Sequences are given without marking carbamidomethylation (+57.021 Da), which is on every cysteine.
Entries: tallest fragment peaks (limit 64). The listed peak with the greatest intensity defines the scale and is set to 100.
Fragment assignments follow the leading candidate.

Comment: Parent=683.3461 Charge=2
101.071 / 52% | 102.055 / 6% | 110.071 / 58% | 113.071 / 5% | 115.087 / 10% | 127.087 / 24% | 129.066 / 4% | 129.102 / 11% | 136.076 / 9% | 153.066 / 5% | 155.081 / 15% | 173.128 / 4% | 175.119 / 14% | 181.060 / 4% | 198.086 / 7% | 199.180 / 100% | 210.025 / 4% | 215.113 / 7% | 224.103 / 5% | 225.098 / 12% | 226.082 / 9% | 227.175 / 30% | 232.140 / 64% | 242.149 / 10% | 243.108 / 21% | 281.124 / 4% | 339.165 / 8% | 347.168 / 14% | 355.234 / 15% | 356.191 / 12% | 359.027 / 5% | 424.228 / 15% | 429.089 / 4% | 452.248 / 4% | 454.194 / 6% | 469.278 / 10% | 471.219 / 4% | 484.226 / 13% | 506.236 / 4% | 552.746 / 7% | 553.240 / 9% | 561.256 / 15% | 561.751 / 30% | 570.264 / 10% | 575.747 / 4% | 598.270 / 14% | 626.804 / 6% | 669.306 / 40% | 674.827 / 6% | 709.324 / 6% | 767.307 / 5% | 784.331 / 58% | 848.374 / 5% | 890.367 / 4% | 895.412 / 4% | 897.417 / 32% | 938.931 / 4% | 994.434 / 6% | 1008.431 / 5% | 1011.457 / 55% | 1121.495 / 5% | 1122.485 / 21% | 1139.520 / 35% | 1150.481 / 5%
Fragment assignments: 101.07 imm Q, 110.07 imm H, 175.12 y1, 199.18 a2, 215.11 y2-NH3, 227.18 b2, 232.14 y2, 242.15 int IQ, 243.11 int QN, 347.17 y3, 355.23 b3, 356.19 int IQN, 452.25 b4-NH3, 469.28 b4, 471.22 int QNLD, 484.23 y4, 506.24 y9++, 561.26 y10-H2O++, 561.75 y10-NH3++, 570.26 y10++, 598.27 y5, 626.80 y11++, 669.31 y6, 674.83 p-NH3++, 767.31 y7-NH3, 784.33 y7, 897.42 y8, 994.43 y9-NH3, 1011.46 y9, 1122.49 y10-NH3, 1139.52 y10
Putative peptide: LIQNLDANHDGR
Estimated probability: 0.99
Other possibilities: n/a
PTMs: none | Formula: C56H92N20O20 | Calculated monoisotopic mass: 1364.6797 Da | Share of listed intensity explained: 77% | Cleavages seen: 11 of 11 | From protein: Protein S100-A16 (S100A16, Q96FQ6) | Residues: 62-73 | Species: Homo sapiens | Observed mass: 1364.678 Da | Residues the ladder does not order: none

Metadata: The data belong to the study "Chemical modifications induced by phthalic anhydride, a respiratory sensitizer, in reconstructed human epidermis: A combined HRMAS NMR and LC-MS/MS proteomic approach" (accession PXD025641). Material from Homo sapiens was analysed. The sample: material: reconstructed human epidermis; treatment: phthalic anhydride (13C). Proteolysis was carried out with trypsin. Instrument = Q Exactive HF.